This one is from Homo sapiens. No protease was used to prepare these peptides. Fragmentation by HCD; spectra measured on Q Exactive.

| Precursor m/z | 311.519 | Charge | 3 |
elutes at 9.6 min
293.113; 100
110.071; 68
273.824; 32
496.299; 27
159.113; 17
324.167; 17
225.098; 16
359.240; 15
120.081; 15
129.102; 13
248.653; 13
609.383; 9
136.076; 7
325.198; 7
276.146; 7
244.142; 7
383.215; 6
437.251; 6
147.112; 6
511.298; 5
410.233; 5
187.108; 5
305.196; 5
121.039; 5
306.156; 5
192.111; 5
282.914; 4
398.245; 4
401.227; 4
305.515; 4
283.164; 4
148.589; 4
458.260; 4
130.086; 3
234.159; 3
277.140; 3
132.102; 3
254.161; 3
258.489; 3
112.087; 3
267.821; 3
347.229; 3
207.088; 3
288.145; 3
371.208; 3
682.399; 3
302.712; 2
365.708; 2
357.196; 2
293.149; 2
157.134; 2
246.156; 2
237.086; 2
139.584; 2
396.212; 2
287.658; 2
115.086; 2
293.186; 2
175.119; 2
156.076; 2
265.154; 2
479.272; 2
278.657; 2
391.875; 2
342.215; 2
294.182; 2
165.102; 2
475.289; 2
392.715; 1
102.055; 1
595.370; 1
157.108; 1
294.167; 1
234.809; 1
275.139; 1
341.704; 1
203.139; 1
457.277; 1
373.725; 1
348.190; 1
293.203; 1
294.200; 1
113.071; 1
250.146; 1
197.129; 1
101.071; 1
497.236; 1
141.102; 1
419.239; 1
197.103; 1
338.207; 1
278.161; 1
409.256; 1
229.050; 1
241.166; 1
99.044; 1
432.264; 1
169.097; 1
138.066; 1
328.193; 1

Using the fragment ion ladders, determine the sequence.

The neutral mass of the precursor (m/z 311.519, 3+) is 931.535 Da.

Here is the y series, read from the C-terminus and starting from water plus a proton (19.018):
y1 132.102: +113.084 = L/I
y2 203.139: +71.037 = A
y3 359.240: +156.101 = R
y4 496.299: +137.059 = H
y5 609.383: +113.084 = L/I
Difference between MH+ and the last y ion: 323.16 = an open gap

Beginning at a proton (1.007), read the b ions from the N-terminus:
b2 225.098: +224.091 = a gap consistent with H + S
b3 324.167: +99.069 = V
b4 437.251: +113.084 = L/I

These steps get as far as [gap 224.091]VLHRAL, leaving the gaps open. Any L could be I.

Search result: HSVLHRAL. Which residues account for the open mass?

224.091 Da is HS, whose residues add up to 224.091.
The peptide's calculated mass is 931.535 Da.

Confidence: 0.99
Peak identities: 110.071 (imm H), 496.299 (y4), 324.167 (b3), 225.098 (b2), 359.240 (y3), 248.653 (y4^2), 609.383 (y5), 437.251 (b4), 305.196 (y5^2), 306.156 (b3-H2O), 398.245 (y7^2), 401.227 (b7^2), 305.515 (parent-H2O^3), 132.102 (y1), 112.087 (imm R-NH3), 207.088 (b2-H2O), 365.708 (b6^2), 357.196 (b6-NH3^2), 287.658 (b5^2), 479.272 (y4-NH3), 278.657 (b5-H2O^2), 342.215 (y3-NH3), 392.715 (b7-NH3^2), 203.139 (y2), 419.239 (b4-H2O), 197.103 (a2), 409.256 (a4)